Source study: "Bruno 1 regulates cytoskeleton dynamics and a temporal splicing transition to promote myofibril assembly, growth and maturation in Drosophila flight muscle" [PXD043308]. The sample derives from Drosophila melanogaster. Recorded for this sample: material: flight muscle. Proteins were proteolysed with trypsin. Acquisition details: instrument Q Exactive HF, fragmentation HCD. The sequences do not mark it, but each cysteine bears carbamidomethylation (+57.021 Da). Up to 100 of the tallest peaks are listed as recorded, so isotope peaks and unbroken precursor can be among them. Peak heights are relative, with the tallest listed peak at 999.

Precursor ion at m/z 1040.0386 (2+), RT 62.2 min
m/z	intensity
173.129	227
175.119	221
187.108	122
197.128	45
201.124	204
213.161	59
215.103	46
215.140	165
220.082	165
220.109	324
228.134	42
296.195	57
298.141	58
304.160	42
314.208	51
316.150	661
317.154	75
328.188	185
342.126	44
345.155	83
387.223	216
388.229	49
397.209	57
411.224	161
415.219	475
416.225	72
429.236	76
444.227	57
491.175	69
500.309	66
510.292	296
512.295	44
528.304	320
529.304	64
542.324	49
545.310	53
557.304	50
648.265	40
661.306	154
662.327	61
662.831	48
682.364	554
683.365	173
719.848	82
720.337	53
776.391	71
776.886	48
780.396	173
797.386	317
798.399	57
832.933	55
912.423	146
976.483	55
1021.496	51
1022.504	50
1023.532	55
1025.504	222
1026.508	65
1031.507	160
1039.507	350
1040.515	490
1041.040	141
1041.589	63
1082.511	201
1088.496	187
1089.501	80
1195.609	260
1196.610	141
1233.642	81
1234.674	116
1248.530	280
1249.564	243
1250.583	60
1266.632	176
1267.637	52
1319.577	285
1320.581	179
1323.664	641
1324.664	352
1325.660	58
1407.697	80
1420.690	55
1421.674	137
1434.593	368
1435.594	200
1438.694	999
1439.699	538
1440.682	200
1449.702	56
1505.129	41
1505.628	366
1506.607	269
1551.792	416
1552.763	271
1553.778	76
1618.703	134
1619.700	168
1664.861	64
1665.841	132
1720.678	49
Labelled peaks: 173.129 a2, 175.119 y1, 187.108 int. VD-28, 201.124 b2, 213.161 int. VL, 215.103 int. VD, 298.141 b3-18, 304.160 y2, 316.150 b3, 317.154 b3 isotope, 328.188 int. DVL, 387.223 a4, 388.229 a4 isotope, 397.209 b4-18, 415.219 b4, 416.225 b4 isotope, 500.309 a5, 510.292 b5-18, 528.304 b5, 529.304 b5 isotope, 545.310 y4, 682.364 y5, 683.365 y5 isotope, 719.848 y13(2+), 776.391 y14(2+), 776.886 y14(2+) isotope, 797.386 y6, 832.933 y15(2+), 912.423 y7, 1025.504 y8, 1026.508 y8 isotope, 1195.609 y10, 1196.610 y10 isotope, 1266.632 y11, 1267.637 y11 isotope, 1323.664 y12, 1324.664 y12 isotope, 1325.660 y12 2nd isotope, 1420.690 y13-18, 1421.674 y13-17, 1438.694 y13, 1439.699 y13 isotope, 1551.792 y14, 1664.861 y15
Ranking: {"TVDVLIN(deam)GAGILDDHQIER": "99%"}
Formula: C89H147N25O32
Calculated monoisotopic mass: 2078.0644 Da
Share of listed intensity explained: 55%
Bonds covered: 15 of 18
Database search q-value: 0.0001
Residues whose order the peaks leave open: T1-V2, G10-I11, Q16-I17